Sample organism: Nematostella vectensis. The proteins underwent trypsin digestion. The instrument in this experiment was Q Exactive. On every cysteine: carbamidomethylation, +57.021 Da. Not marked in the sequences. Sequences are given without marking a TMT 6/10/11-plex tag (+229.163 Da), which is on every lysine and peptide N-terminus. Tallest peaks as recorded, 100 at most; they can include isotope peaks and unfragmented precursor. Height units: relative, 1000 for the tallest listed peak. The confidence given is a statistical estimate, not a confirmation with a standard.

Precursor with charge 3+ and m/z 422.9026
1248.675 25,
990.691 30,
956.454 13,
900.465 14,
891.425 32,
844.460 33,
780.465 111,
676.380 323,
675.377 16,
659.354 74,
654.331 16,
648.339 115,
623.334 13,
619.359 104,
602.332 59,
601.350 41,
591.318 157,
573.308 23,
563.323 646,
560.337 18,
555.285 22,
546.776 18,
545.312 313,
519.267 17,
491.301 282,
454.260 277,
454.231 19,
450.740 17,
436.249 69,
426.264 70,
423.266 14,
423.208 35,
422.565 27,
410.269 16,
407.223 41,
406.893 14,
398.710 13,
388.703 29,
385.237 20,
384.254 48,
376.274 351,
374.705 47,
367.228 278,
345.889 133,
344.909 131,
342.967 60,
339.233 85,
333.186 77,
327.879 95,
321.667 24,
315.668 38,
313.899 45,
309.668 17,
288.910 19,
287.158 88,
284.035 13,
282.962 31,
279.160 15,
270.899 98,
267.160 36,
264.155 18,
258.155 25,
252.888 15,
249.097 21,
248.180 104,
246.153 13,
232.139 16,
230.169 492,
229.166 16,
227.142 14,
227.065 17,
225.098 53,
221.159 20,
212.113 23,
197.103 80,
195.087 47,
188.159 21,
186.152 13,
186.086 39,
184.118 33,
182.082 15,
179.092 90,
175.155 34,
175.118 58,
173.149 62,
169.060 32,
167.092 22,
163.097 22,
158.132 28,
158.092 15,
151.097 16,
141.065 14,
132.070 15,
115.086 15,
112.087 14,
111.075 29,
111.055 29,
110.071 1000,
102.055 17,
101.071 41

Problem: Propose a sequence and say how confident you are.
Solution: HSHGQDK
Conf.: 0.99

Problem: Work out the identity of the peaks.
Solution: 110.071: imm H | 563.323: a3 | 230.169: intact tag | 376.274: y1 | 676.380: y4 | 491.301: y2 | 367.228: b1 | 454.260: b2 | 591.318: b3 | 648.339: b4 | 619.359: y3 | 287.158: b3-H2O++ | 339.233: a1 | 197.103: int(SH-CO) | 659.354: y4-NH3 | 426.264: a2 | 436.249: b2-H2O | 602.332: y3-NH3 | 225.098: int(SH) | 195.087: int(HG) | 407.223: y5++ | 101.071: imm Q | 601.350: y3-H2O | 186.086: int(GQ) | 315.668: b4-H2O++ | 184.118: b1++ | 891.425: b6 | 111.075: imm H isotope | 388.703: b5++ | 573.308: b3-H2O | 167.092: int(HG-CO) | 450.740: y6++ | 158.092: int(GQ-CO) | 900.465: y6 | 398.710: y5-NH3++ | 246.153: y2++